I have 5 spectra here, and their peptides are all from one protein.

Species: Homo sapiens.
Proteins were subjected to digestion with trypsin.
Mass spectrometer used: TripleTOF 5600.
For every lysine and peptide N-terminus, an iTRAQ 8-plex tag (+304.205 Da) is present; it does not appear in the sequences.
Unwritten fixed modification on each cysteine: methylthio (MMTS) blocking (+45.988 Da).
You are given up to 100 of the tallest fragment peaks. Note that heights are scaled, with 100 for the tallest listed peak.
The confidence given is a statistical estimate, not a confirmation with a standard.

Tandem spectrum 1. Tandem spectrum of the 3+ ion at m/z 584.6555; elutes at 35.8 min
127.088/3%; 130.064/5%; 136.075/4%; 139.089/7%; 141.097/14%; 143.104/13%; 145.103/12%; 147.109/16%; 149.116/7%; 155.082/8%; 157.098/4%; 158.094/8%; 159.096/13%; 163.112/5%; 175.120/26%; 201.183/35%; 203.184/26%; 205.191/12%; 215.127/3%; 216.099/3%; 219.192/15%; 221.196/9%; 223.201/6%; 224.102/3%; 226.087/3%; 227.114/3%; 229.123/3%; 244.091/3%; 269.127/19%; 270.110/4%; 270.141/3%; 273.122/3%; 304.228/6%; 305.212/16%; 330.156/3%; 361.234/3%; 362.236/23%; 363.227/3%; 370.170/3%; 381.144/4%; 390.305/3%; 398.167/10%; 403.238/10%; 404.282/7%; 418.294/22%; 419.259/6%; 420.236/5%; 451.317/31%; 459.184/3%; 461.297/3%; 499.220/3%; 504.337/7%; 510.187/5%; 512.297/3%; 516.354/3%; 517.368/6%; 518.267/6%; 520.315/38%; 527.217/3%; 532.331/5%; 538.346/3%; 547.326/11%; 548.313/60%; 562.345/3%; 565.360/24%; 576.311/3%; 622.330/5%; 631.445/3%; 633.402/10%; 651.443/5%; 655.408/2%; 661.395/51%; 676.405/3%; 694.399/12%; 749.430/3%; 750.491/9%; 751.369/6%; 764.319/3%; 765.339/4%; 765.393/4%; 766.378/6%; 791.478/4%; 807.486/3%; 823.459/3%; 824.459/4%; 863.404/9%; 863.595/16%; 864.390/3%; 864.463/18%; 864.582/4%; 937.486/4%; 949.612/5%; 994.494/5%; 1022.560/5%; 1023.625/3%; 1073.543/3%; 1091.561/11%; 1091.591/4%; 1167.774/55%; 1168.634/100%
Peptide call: GWIPGNEENK (confident)
Identified fragments: 451.317 [y_1], 565.360 [y_2], 694.399 [y_3], 937.486 [y_5], 1091.561 [y_7], 362.236 [b_1], 548.313 [b_2], 661.395 [b_3], 1073.543 [y_7-H2O], 520.315 [a_2], 633.402 [a_3], 398.167 [int(PGNE)], 305.212 [cleaved tag]

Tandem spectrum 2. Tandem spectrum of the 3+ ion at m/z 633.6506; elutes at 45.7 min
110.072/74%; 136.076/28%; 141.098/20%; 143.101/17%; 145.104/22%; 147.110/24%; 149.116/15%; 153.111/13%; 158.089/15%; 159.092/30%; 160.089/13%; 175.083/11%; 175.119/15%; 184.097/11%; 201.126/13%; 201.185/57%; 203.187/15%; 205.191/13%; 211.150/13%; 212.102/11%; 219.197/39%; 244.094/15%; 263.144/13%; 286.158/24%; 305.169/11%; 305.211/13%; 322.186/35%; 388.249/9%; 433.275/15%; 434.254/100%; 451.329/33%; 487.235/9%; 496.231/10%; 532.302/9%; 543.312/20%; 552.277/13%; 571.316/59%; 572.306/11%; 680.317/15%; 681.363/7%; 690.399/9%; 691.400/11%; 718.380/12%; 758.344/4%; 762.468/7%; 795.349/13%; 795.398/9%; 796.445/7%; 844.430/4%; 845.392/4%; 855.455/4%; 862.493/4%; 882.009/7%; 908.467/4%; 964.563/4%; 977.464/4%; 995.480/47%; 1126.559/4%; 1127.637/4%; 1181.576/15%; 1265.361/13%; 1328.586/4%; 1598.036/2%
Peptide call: EHFWSIDQTEFR (confident)
Identified fragments: 175.119 [y_1], 322.186 [y_2], 552.277 [y_4], 795.349 [y_6], 995.480 [y_8], 434.254 [b_1], 571.316 [b_2], 286.158 [b_2++], 718.380 [b_3], 977.464 [y_8-H2O], 543.312 [a_2], 244.094 [int(DQ)], 110.072 [Imm-H], 159.092 [Imm-W], 305.211 [cleaved tag]

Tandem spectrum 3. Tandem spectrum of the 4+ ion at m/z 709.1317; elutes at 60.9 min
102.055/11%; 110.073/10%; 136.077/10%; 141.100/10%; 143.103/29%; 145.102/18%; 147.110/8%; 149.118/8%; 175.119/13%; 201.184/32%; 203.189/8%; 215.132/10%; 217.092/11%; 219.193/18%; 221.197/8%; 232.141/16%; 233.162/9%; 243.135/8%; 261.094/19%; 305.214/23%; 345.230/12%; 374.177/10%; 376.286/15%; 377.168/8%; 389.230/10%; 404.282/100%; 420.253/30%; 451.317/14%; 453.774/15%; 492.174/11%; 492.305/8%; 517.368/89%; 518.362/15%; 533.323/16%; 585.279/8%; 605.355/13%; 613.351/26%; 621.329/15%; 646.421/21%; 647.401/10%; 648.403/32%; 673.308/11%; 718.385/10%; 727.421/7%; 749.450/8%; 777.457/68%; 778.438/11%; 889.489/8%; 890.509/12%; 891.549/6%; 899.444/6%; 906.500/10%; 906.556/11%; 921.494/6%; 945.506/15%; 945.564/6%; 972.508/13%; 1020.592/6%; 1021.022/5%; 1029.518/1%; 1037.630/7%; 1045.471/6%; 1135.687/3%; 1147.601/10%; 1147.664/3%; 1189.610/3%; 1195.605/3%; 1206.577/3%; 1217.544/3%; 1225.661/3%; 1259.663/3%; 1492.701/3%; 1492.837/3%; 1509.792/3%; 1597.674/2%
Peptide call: VIMELFDNDQVGKDEFLGR (confident)
Identified fragments: 175.119 [y_1], 232.141 [y_2], 345.230 [y_3], 621.329 [y_5], 1225.661 [y_8], 613.351 [y_8++], 972.508 [y_14++], 404.282 [b_1], 517.368 [b_2], 648.403 [b_3], 777.457 [b_4], 718.385 [y_10-NH3++], 1492.701 [b_10-NH3], 376.286 [a_1], 243.135 [int(EL)], 374.177 [int(IME)], 492.174 [int(FDND)], 605.355 [int(GKD)], 102.055 [Imm-E], 305.214 [cleaved tag]

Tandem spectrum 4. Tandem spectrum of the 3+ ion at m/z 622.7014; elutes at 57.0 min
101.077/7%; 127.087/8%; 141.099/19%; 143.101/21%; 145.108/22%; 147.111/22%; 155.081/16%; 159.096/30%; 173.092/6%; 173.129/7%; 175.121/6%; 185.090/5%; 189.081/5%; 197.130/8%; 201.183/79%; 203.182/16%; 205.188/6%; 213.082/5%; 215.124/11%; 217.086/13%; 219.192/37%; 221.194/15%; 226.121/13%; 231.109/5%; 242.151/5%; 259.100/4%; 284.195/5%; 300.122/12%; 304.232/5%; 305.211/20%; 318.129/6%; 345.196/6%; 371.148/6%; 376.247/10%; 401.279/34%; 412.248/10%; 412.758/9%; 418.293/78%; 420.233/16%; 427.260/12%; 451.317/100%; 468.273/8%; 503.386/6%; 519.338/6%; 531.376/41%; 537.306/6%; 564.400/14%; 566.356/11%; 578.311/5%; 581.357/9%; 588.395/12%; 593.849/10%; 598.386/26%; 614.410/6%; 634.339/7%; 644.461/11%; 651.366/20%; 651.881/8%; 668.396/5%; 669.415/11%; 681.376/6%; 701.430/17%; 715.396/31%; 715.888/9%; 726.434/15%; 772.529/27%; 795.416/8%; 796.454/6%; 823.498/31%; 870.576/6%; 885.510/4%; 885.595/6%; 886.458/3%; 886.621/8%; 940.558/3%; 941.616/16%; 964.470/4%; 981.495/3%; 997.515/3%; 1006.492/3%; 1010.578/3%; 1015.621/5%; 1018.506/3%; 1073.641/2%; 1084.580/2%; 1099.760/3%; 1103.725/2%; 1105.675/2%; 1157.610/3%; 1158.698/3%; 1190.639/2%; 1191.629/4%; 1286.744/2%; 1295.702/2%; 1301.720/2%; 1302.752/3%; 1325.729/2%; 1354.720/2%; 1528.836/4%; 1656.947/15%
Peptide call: LIIQIWDNDK (confident)
Identified fragments: 451.317 [y_1], 566.356 [y_2], 795.416 [y_4], 981.495 [y_5], 418.293 [b_1], 531.376 [b_2], 644.461 [b_3], 772.529 [b_4], 885.595 [b_5], 964.470 [y_5-NH3], 715.888 [y_9-H2O++], 503.386 [a_2], 305.211 [cleaved tag]

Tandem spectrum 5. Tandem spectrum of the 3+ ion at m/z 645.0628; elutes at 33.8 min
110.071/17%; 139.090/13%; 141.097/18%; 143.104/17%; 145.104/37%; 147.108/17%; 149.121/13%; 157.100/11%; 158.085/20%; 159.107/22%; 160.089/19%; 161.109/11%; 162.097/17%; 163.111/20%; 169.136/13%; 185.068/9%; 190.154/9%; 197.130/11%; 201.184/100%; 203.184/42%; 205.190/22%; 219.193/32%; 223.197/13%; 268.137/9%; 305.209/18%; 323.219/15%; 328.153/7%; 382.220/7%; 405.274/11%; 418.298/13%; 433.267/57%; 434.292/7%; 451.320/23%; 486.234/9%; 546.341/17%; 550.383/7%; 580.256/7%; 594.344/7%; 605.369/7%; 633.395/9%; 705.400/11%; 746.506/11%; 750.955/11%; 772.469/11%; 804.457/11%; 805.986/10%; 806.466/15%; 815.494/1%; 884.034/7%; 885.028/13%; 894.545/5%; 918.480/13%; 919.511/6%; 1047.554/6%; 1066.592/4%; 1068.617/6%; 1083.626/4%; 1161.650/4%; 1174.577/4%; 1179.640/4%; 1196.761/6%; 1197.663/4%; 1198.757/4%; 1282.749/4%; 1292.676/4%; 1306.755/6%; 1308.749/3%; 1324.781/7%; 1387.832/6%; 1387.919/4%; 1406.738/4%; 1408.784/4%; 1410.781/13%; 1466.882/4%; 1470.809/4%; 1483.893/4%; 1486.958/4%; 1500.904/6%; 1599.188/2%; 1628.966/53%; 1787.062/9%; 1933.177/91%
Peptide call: QLSGNNIRPVVK (confident)
Identified fragments: 451.320 [y_1], 550.383 [y_2], 746.506 [y_4], 1387.832 [y_10], 1500.904 [y_11], 750.955 [y_11++], 433.267 [b_1], 633.395 [b_3], 804.457 [b_5], 918.480 [b_6], 594.344 [b_8++], 434.292 [y_1-NH3], 1483.893 [y_11-NH3], 405.274 [a_1], 1933.177 [parent], 305.209 [cleaved tag]

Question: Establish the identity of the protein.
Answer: Myoferlin (MYOF, Q9NZM1).